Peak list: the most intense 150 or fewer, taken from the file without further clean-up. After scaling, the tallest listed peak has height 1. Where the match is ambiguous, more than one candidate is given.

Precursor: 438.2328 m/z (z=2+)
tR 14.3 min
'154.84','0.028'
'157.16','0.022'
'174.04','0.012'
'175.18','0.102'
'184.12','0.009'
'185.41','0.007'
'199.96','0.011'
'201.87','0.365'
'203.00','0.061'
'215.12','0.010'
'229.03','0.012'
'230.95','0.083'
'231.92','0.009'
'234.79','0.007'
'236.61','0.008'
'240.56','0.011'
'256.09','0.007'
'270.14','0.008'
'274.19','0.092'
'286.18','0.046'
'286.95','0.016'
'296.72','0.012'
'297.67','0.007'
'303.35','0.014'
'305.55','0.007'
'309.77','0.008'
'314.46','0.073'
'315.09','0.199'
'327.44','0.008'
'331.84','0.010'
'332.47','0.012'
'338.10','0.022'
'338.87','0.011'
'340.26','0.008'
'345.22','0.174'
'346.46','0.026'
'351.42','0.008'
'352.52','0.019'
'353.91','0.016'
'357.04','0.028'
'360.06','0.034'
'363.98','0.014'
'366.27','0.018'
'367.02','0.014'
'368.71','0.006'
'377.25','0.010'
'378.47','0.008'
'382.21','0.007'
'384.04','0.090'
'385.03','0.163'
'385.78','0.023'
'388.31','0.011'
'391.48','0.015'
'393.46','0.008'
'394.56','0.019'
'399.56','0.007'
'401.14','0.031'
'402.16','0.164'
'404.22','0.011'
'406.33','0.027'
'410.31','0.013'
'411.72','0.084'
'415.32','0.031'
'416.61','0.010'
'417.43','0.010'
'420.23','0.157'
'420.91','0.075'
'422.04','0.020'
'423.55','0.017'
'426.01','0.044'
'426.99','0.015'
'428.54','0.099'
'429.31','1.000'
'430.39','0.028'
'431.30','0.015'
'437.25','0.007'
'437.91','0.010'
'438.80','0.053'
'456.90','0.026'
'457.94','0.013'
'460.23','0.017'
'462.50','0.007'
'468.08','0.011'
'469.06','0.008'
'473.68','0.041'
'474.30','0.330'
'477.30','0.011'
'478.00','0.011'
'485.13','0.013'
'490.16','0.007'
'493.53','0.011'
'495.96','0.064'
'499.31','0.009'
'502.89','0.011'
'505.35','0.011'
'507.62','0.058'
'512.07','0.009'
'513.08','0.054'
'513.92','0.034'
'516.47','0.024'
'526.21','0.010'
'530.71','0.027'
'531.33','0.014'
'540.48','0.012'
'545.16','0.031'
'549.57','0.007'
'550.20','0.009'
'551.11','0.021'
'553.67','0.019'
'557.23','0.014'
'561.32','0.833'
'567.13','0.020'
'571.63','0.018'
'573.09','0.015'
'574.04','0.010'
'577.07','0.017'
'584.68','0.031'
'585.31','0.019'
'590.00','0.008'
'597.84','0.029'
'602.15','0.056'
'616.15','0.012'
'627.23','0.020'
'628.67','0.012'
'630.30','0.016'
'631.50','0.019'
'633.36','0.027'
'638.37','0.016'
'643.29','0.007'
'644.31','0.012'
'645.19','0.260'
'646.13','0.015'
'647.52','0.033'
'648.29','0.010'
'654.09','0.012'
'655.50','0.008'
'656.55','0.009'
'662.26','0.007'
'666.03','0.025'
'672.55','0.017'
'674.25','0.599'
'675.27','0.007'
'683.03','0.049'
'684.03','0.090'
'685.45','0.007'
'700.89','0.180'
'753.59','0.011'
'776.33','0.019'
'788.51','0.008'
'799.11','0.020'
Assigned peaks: 175.18 -> y1, 274.19 -> y2, 345.22 -> y3, 474.30 -> y4, 561.32 -> y5, 674.25 -> y6, 201.87 -> b2, 315.09 -> b3, 402.16 -> b4, 602.15 -> b6, 157.16 -> y1-H2O, 384.04 -> b4-H2O, 385.03 -> b4-NH3, 429.31 -> prec-H2O^2, 675.27 -> y6 M+1
Proposed peptide: SNLSEAVR
Assignment confidence: secure, 99%
Elemental formula: C35H62N12O14; Mass error: +0.2 ppm; Order not fixed by the main ion series: S1-N2

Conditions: organism=Trichococcus patagoniensis. Sample conditions: strain: DSM 18806T; material: cells; treatment: growth at 30 °C; extract: French press lysate, in-gel tryptic digest; fraction: gel slice d. The digest was prepared with trypsin. Instrument = LTQ Orbitrap; fragmentation = CID. Fragment m/z values are accurate only to about 0.5.